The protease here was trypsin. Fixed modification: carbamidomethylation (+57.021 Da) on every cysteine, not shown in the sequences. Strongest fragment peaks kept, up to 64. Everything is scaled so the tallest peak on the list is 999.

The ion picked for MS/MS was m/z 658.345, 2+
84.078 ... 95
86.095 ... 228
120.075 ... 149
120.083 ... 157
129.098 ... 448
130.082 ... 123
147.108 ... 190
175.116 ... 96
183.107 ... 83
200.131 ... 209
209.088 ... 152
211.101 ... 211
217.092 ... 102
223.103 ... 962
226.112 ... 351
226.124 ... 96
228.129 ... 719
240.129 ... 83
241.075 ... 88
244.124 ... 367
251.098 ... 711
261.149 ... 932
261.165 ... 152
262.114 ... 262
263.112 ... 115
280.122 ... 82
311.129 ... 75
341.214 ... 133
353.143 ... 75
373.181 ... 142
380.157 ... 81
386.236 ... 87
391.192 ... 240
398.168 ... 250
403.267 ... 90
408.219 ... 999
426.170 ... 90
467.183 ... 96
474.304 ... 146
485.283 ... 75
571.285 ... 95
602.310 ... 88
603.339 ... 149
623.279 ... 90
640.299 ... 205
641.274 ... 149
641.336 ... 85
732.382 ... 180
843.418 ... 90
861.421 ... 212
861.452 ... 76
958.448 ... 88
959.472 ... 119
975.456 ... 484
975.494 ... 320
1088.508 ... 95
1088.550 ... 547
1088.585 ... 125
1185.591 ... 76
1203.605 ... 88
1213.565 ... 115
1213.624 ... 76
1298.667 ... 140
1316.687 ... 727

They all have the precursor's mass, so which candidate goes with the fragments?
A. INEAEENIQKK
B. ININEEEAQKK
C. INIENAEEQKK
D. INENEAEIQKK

Chosen: B (ININEEEAQKK).

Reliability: 0.99
Ions assigned: b2 (228.129), y9 (1088.550), y8 (975.456), immonium L/I (86.095), y7 (861.421), y6 (732.382), y5 (603.339), y4 (474.304), b3 (341.214), y7-H2O (843.418), y3 (403.267), y8-NH3 (958.448), y3-NH3 (386.236)